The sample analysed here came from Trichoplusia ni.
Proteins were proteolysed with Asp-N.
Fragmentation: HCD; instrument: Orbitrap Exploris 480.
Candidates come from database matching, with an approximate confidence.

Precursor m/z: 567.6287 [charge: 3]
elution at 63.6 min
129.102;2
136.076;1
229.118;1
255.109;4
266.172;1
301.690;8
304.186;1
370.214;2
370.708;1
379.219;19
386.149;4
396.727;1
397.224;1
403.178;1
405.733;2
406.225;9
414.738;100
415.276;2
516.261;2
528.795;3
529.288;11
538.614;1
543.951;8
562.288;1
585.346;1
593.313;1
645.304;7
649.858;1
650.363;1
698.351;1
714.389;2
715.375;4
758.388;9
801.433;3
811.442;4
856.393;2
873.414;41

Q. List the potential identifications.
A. DRMLELDPERRISA
Posterior probability: 0.99

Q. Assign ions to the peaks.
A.
229.118 → int. LD
255.109 → b2-NH3
301.690 → y5^2
386.149 → b3-NH3
403.178 → b3
405.733 → y7-H2O^2
406.225 → y7-NH3^2
414.738 → y7^2
516.261 → b4
528.795 → y9^2
529.288 → y13^3
585.346 → y5-NH3
593.313 → y10^2
645.304 → b5
649.858 → y11^2
650.363 → y11^2+i
714.389 → y6-NH3
715.375 → y12^2
758.388 → b6
811.442 → y7-NH3
856.393 → b7-NH3
873.414 → b7